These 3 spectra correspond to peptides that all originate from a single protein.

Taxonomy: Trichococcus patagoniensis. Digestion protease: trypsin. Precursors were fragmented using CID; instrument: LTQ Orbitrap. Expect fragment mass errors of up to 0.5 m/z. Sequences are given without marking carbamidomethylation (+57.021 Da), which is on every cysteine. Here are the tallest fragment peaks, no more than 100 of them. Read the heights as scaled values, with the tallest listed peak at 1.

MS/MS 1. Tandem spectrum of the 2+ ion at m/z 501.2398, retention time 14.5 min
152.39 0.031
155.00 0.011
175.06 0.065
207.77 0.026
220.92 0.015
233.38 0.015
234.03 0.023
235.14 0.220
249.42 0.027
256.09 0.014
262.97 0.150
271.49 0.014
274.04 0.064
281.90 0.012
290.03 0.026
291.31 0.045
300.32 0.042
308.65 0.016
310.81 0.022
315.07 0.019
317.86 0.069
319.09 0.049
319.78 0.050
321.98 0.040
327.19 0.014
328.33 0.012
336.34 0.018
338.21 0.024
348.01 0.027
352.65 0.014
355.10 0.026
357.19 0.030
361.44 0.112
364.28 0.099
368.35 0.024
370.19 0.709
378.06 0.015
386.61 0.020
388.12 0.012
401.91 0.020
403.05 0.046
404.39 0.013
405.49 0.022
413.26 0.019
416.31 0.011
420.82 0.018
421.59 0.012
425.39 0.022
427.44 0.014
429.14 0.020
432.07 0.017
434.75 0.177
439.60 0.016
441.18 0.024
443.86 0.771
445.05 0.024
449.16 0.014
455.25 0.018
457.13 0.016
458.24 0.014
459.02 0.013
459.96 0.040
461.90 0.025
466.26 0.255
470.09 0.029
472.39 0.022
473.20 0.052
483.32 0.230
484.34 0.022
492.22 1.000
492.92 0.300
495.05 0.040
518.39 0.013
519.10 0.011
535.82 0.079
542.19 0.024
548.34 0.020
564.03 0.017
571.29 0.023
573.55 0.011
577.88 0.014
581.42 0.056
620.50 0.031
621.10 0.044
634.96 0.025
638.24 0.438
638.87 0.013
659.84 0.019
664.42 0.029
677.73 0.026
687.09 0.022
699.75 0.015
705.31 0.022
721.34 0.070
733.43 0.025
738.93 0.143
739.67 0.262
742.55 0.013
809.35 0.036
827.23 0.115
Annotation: 175.06 y1 | 235.14 a2 | 262.97 b2 | 338.21 y2 | 364.28 b3 | 370.19 y6 2+ | 403.05 b4-H2O | 434.75 y7-H2O 2+ | 443.86 y7 2+ | 466.26 y3 | 492.22 parent-H2O 2+ | 638.24 y5 | 721.34 y6-H2O | 809.35 b7-H2O | 827.23 b7
Putative peptide: DFTGDKYR
How sure: 0.99

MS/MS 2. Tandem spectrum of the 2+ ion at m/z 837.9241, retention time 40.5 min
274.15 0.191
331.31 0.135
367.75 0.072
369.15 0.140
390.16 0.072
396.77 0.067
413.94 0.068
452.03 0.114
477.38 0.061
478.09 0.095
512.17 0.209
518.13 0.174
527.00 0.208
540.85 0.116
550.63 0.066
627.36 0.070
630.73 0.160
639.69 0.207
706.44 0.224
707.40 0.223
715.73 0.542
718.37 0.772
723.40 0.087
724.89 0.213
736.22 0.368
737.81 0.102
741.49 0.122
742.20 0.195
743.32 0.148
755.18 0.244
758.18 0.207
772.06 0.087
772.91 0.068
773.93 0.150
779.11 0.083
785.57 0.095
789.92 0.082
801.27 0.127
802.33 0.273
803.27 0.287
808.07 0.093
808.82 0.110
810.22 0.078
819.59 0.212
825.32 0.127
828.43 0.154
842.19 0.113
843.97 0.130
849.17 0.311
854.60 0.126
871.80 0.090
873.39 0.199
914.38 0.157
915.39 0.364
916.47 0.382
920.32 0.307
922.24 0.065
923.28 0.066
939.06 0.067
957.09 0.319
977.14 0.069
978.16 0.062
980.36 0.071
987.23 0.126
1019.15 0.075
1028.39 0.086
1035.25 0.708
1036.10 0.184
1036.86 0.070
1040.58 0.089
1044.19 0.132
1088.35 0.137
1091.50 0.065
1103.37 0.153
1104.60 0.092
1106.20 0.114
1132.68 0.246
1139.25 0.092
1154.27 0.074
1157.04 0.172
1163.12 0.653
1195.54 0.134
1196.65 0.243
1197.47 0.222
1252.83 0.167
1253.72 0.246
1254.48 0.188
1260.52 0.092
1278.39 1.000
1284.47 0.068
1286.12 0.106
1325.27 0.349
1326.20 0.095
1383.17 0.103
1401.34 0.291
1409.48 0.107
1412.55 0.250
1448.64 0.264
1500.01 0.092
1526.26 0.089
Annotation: 274.15 y2 | 369.15 a4 | 512.17 b5 | 518.13 y4 | 639.69 y12 2+ | 715.73 y14-H2O 2+ | 718.37 y6 | 724.89 y14 2+ | 755.18 b8 | 849.17 y7 | 920.32 y8 | 957.09 b10 | 1035.25 y9 | 1036.10 y9 M+1 | 1044.19 b11 | 1088.35 y10-H2O | 1106.20 y10 | 1163.12 y11 | 1278.39 y12 | 1401.34 b14 | 1448.64 y14
Putative peptide: ILGIDGADAMSIEDVR
How sure: 0.99

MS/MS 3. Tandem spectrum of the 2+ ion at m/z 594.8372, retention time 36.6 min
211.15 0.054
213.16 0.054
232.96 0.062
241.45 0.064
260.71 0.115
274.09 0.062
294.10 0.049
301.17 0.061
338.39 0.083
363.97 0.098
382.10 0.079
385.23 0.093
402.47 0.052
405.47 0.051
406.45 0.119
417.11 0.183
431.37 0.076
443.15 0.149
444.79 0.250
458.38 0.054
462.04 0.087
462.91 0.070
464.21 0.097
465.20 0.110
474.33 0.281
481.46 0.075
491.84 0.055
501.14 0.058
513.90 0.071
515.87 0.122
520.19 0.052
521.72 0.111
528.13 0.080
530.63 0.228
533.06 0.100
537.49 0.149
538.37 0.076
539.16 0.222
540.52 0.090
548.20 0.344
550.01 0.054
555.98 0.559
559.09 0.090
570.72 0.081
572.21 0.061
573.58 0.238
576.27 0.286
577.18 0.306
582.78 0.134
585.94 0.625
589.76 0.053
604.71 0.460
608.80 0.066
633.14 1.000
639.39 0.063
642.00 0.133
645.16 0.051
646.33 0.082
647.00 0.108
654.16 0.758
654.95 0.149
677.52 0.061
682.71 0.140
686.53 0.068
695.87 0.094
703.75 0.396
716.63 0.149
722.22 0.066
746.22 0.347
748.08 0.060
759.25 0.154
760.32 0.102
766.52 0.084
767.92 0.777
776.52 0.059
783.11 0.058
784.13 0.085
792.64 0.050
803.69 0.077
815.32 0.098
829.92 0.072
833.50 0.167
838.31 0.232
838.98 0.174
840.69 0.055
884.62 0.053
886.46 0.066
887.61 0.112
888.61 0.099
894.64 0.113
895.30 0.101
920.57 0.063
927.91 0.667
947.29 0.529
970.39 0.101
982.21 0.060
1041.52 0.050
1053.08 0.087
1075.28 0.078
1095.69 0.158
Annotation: 294.10 y2 | 417.11 y7 2+ | 443.15 b5 | 528.13 a6 | 530.63 y9 2+ | 539.16 b6-NH3 | 555.98 b6 | 585.94 parent-H2O 2+ | 633.14 y5 | 746.22 y6 | 815.32 y7-H2O | 895.30 b9 | 947.29 y8
Putative peptide: GAINSIPLEFK
How sure: 0.99

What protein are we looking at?
Lactaldehyde reductase (C8U37_110110, A0A2T5IK45).

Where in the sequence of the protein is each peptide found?
GAINSIPLEFK (16-26), DFTGDKYR (293-300), ILGIDGADAMSIEDVR (305-320).

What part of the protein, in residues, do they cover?
The peptides cover 35 of the 383 residues, i.e. 9%.